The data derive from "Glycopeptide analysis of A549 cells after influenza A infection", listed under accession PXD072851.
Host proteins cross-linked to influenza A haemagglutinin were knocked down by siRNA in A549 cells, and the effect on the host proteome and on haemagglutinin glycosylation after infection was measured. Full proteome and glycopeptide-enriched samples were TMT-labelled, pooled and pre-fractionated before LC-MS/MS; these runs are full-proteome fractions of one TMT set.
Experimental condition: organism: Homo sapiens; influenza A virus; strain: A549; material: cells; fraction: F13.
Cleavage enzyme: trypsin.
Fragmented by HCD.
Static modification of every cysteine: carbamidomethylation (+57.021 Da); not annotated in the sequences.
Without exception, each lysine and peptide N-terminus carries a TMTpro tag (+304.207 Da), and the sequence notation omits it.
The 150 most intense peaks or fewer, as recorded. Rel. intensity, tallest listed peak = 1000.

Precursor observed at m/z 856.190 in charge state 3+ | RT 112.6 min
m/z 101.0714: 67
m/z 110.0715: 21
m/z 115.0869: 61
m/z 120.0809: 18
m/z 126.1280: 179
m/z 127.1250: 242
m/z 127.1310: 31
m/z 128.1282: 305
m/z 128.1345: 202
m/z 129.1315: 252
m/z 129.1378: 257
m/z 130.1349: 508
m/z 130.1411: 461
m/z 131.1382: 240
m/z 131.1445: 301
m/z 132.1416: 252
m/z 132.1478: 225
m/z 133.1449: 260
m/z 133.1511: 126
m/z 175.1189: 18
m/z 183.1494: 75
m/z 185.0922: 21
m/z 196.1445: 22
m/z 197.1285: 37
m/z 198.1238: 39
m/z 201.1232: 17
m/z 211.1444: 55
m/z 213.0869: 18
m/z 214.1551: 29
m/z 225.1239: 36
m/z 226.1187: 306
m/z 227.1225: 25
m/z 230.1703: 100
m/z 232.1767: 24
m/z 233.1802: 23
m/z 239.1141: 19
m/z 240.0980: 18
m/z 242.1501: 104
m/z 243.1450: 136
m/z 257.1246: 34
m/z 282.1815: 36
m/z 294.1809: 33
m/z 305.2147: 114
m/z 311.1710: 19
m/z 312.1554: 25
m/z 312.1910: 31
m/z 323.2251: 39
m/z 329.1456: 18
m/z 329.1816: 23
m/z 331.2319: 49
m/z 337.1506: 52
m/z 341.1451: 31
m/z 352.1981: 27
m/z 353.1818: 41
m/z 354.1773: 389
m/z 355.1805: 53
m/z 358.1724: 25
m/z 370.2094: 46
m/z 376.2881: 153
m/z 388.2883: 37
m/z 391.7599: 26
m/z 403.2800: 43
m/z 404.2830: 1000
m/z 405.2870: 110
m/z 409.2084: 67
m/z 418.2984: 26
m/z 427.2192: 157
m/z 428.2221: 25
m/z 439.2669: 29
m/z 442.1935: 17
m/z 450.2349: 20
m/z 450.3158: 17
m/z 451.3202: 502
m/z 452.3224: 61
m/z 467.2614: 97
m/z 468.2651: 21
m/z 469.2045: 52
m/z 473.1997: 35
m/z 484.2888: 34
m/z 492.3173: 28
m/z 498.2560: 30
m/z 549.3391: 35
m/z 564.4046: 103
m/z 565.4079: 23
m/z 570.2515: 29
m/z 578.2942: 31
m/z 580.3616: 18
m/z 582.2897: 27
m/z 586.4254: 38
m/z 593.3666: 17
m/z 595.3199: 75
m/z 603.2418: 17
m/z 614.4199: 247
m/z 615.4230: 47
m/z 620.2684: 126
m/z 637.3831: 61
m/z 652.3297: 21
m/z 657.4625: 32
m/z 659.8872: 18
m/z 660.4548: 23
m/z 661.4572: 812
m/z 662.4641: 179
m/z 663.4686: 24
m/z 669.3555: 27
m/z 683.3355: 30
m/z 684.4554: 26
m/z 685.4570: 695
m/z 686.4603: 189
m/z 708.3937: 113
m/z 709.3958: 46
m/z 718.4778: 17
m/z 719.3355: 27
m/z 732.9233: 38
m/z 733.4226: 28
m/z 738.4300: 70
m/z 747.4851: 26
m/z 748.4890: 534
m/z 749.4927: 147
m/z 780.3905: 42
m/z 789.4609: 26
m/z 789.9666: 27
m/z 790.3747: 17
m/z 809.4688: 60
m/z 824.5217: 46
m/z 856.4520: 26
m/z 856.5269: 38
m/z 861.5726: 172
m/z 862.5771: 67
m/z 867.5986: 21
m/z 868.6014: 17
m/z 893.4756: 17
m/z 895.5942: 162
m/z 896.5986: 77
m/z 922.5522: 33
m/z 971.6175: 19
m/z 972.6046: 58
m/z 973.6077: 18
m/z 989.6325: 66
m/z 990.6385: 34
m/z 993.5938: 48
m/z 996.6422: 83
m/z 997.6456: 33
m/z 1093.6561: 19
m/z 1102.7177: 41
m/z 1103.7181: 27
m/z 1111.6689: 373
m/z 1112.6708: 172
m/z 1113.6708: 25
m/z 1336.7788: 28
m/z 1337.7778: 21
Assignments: 451.3202 is y1, 564.4046 is y2, 661.4572 is y3, 331.2319 is y3(2+), 748.4890 is y4, 861.5726 is y5, 989.6325 is y6, 1102.7177 is y7, 404.2830 is b1, 614.4199 is b3, 685.4570 is b4, 895.5942 is b6, 996.6422 is b7, 1111.6689 is b8, 1336.7788 is b10, 971.6175 is y6-H2O, 972.6046 is y6-NH3, 1093.6561 is b8-H2O, 376.2881 is a1, 586.4254 is a3, 657.4625 is a4, 867.5986 is a6, 183.1494 is internal-PL-CO, 185.0922 is internal-SP, 198.1238 is internal-PQ-CO, 201.1232 is internal-LS, 211.1444 is internal-PL, 213.0869 is internal-DP, 214.1551 is internal-QL-CO, 226.1187 is internal-PQ, 242.1501 is internal-QL, 257.1246 is internal-QQ, 282.1815 is internal-PLA, 294.1809 is internal-PIT-H2O, 311.1710 is internal-QLS-H2O, 312.1910 is internal-PIT, 329.1816 is internal-QLS, 341.1451 is internal-DPQ, 354.1773 is internal-PQQ, 370.2094 is internal-QQL, 427.2192 is internal-PITD, 442.1935 is internal-TDPQ, 467.2614 is internal-PQQL, 469.2045 is internal-DPQQ, 492.3173 is internal-PLAPI, 593.3666 is internal-PLAPIT, 595.3199 is internal-PQQLQ, 652.3297 is internal-PITDPQ, 101.0714 is imm. Q, 305.2147 is tag ion, 126.1280 is reporter, 127.1250 is reporter, 127.1310 is reporter, 128.1282 is reporter, 128.1345 is reporter, 129.1315 is reporter, 129.1378 is reporter, 130.1349 is reporter, 130.1411 is reporter, 131.1382 is reporter, 131.1445 is reporter, 132.1416 is reporter, 132.1478 is reporter, 133.1449 is reporter, 133.1511 is reporter, 227.1225 is internal-PQ 13C, 355.1805 is internal-PQQ 13C, 405.2870 is b1 13C, 428.2221 is internal-PITD 13C, 452.3224 is y1 13C, 468.2651 is internal-PQQL 13C, 565.4079 is y2 13C, 615.4230 is b3 13C, 662.4641 is y3 13C, 663.4686 is y3 13C2, 686.4603 is b4 13C, 749.4927 is y4 13C, 862.5771 is y5 13C, 868.6014 is a6 13C, 896.5986 is b6 13C, 973.6077 is y6-NH3 13C, 990.6385 is y6 13C, 997.6456 is b7 13C, 1103.7181 is y7 13C, 1112.6708 is b8 13C, 1113.6708 is b8 13C2, 1337.7778 is b10 13C
Proposed peptide: VPLAPITDPQQLQLSPLK, very strong
Modifications: only the fixed ones
Elemental formula: C106[13C]14H202N24[15N]4O32
Calculated mass: 2565.5391 Da
Explained intensity: 84%
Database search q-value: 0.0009
Protein: Ribonucleoside-diphosphate reductase subunit M2 (RRM2, P31350)
Location: 6-23
Species: Homo sapiens
Precursor neutral mass: 2565.548 Da
Residues the ladder does not order: P2-L3, P5-I6, P9-Q10